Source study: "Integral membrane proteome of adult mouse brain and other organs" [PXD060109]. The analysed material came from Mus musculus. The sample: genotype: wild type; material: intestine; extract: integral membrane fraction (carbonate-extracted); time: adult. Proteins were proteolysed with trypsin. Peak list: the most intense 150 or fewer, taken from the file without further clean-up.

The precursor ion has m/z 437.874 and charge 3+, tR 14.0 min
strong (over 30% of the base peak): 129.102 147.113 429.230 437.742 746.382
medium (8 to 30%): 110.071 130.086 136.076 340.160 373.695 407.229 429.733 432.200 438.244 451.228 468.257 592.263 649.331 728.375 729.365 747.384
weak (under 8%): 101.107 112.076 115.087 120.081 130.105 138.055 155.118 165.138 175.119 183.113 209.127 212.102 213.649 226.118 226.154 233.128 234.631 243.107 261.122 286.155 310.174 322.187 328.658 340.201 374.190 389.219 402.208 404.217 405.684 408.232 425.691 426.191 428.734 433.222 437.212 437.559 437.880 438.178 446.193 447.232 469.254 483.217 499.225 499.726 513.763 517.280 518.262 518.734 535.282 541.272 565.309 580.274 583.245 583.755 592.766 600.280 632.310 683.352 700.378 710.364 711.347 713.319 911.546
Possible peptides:
- KADFHGDHGAEK - 0.99
Chemical formula: C56H82N18O19 | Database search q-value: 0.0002 | Protein match: Delta-like protein 1 (Dll1, Q61483) | Position in protein: 618-629 | Species: Mus musculus
Peak assignments: [(147.113, "y1"), (404.217, "y4"), (541.272, "y5"), (713.319, "y7"), (425.691, "y8²⁺"), (499.225, "y9²⁺"), (592.263, "y11²⁺"), (328.658, "b6²⁺"), (483.217, "b9²⁺"), (518.734, "b10²⁺"), (583.245, "b11²⁺"), (129.102, "y1-H2O"), (130.086, "y1-NH3"), (583.755, "y11-NH3²⁺"), (183.113, "b2-NH3"), (446.193, "b8-NH3²⁺"), (101.107, "a1"), (432.200, "precursor-NH3³⁺"), (110.071, "immonium H"), (120.081, "immonium F"), (130.105, "y1-H2O+i"), (426.191, "y8²⁺+i"), (499.726, "y9²⁺+i"), (592.766, "y11²⁺+i")]
Looks chimeric with: KPNQPYK, charge 2, m/z 437.74; its peaks: b2 226.154, y2 310.174, y3 407.229, b4 468.257, b5 565.309, y5 649.331, b6 728.375, y6 746.382